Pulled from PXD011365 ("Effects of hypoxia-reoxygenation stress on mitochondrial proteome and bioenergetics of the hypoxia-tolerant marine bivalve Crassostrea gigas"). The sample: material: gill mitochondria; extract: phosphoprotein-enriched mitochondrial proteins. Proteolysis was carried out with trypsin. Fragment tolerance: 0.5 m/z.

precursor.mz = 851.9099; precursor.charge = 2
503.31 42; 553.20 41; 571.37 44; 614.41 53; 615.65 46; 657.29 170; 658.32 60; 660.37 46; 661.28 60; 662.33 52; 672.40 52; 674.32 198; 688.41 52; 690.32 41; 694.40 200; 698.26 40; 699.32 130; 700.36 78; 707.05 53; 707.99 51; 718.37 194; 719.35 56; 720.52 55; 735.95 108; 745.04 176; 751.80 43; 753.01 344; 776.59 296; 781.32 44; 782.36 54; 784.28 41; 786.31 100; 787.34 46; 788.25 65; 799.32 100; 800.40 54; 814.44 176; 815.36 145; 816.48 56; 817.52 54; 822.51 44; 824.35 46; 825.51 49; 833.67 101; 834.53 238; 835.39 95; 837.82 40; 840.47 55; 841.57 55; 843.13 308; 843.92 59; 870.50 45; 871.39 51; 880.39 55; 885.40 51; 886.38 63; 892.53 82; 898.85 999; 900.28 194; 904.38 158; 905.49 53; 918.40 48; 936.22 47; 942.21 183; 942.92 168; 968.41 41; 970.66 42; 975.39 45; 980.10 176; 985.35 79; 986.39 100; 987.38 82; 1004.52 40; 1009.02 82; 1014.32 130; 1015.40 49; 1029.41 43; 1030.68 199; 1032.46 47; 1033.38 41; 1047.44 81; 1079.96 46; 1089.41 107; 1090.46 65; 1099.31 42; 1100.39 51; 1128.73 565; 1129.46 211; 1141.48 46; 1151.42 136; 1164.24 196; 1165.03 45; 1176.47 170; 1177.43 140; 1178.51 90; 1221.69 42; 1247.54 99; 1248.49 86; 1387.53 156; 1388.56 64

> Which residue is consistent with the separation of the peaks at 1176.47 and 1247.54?
Here the gap is 71.07, a match for alanine (A) with its residue mass of 71.04.

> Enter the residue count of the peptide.
Residues: 17.

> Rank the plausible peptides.
ELNVASGGAWGGTNVDR, almost certain

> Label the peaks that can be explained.
503.31  y4
614.41  b6
661.28  y6
718.37  y7
719.35  y7 iso1
781.32  b9-H2O
782.36  b9-NH3
799.32  b9
800.40  b9 iso1
843.13  parent-H2O^2+
886.38  y8-H2O
904.38  y8
905.49  y8 iso1
968.41  b10-NH3
975.39  y9
985.35  b10
1032.46  y10
1089.41  y11
1090.46  y11 iso1
1176.47  y12
1177.43  y12 iso1
1247.54  y13
1248.49  y13 iso1

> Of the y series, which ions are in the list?
y4, y6, y7, y8, y9, y10, y11, y12 and y13.

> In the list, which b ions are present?
b6, b9 and b10.